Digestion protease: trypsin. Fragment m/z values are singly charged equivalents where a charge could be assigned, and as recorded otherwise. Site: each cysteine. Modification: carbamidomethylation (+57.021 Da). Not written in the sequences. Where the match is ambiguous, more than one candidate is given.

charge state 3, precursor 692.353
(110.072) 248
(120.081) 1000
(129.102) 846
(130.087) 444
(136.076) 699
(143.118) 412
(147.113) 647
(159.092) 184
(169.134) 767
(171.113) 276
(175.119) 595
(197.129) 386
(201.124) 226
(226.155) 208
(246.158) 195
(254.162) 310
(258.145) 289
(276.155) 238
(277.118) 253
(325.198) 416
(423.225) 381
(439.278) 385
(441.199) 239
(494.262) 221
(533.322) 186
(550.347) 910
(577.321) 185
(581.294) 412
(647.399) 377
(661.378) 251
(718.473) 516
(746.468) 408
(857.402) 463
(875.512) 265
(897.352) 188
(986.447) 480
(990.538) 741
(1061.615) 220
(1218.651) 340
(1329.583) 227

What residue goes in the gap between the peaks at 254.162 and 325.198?
The gap is 71.036, which matches alanine (A), residue mass 71.037.

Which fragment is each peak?
y1 +K: 147.113
y2 +E: 276.155
y3 +F: 423.225
y4 +A: 494.262
y5 +S: 581.294
y7 +FE: 857.402
y8 +E: 986.447
y11 +EDV: 1329.583
b2 +RP: 254.162
b3 +A: 325.198
b5 +PK: 550.347
b6 +P: 647.399
b7 +V: 746.468
b8 +E: 875.512
b9 +D: 990.538
b11 +VE: 1218.651
y1-H2O: 129.102
y1-NH3: 130.087
y2-H2O: 258.145
b5-NH3: 533.322
a7: 718.473
int. PV-CO: 169.134
int. PV: 197.129
int. PK: 226.155
int. EF: 277.118
int. PVED: 441.199
immonium F: 120.081

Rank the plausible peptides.
RPAPKPVEDVEFESAFEK
Confidence: very strong

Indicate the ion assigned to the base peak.
Ion immonium F is the peak at m/z 120.081: the immonium ion of phenylalanine.

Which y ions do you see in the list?
y1, y2, y3, y4, y5, y7, y8 and y11.

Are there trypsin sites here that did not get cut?
Missed cleavages: none.

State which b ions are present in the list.
b2, b3, b5, b6, b7, b8, b9 and b11.